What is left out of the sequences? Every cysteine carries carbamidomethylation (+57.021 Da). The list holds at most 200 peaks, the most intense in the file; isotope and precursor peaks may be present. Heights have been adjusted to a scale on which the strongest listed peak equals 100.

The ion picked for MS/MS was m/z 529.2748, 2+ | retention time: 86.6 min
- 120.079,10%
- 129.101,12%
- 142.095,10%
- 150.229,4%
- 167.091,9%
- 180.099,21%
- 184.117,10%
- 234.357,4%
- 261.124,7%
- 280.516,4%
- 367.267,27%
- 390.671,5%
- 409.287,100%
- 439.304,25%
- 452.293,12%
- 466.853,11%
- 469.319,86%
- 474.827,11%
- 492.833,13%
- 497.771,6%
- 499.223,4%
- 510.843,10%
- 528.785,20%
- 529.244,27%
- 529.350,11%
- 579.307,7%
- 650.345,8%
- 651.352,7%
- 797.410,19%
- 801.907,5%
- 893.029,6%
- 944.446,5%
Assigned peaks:
579.31 → y5
650.35 → y6 +A
797.41 → y7 +F
944.45 → y8 +M(ox)
261.12 → b2 +IM(ox)
129.10 → y1-18
120.08 → F immonium
Putative IDs:
1. IM(ox)FAMTSIK: probable
Elemental formula: C47H80N10O13S2
Theoretical neutral mass: 1056.5348 Da
Mass error: +0.3 ppm

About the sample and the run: The study identifies Nicotiana benthamiana proteins that bind RNA fragments or signal sequences involved in selective small-RNA accumulation. RNA baits were used to trap interacting proteins, which were then identified by LC-MS/MS. RNA-centric pull-down of plant proteins with RNA fragment baits; proteomic LC-MS/MS on an Orbitrap Exploris 480. Recorded for this sample: organism: Nicotiana benthamiana. Enzyme: trypsin. The fragmentation method was HCD, and the measurements were made on Orbitrap Exploris 480.